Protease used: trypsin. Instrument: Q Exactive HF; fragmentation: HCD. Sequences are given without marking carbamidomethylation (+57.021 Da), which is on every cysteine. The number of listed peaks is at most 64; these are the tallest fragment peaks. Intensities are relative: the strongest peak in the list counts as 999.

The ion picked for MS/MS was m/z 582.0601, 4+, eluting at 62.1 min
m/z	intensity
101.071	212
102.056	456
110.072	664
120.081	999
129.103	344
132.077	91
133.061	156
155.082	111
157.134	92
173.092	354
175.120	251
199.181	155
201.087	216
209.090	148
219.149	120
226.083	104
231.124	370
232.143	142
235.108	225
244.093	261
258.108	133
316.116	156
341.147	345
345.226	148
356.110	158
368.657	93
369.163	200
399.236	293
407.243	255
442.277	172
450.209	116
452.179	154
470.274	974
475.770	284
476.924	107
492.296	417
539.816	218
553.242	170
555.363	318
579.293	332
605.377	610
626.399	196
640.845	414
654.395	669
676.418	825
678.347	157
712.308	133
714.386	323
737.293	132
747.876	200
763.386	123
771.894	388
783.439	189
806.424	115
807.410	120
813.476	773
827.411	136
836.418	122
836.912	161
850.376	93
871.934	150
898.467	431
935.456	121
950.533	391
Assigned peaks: y1 (175.120), y2 (232.143), y3 (345.226), y4 (492.296), y5 (605.377), y6 (676.418), y7 (813.476), y7^2+ (407.243), y8 (950.533), y8^2+ (475.770), y9^2+ (539.816), y11^2+ (640.845), y12^2+ (714.386), y13^2+ (771.894), y14^2+ (836.418), y15^2+ (871.934), b3 (399.236), b4 (470.274), b6 (654.395), b7 (783.439), b8 (898.467), y13-NH3^2+ (763.386), y14-H2O^2+ (827.411), b13-H2O^2+ (747.876), a4 (442.277), a6 (626.399), internal-EA-CO (173.092), internal-EA (201.087), internal-FS (235.108), internal-AED (316.116), immonium E (102.056), immonium H (110.072), immonium F (120.081), y14^2+ 13C (836.912)
ID: RIEALAEDFSDKHHALFLGR
Reliability: 99%
Mods: none
Elemental formula: C104H161N31O30
Bond coverage: 16 of 19
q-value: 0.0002
Observed mass: 2324.211 Da